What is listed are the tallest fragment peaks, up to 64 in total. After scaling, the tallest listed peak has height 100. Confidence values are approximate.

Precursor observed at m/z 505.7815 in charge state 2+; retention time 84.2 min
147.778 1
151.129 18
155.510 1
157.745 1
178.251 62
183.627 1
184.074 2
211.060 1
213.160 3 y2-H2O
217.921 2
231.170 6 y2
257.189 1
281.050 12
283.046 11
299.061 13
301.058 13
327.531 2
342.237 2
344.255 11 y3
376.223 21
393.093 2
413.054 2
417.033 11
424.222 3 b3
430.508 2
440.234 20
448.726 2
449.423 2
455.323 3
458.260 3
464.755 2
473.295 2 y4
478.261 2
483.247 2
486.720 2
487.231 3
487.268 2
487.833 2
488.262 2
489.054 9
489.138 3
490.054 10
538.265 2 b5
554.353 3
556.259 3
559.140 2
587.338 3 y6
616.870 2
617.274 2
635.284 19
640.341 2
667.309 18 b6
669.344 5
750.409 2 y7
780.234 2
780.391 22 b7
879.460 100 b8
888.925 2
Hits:
- FLYGGELVL	very high, 99%
Mass error: +0.0 ppm
Bonds covered: 6 of 8
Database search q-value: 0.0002
Species: Homo sapiens
Observed mass: 1009.548 Da

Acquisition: Sampled organism(s): Homo sapiens. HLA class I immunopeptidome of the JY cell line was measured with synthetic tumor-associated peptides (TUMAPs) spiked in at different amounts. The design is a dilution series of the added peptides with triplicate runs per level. Recorded for this sample: strain: JY cell line. There was no protease digestion in this experiment. Dissociation method: CID.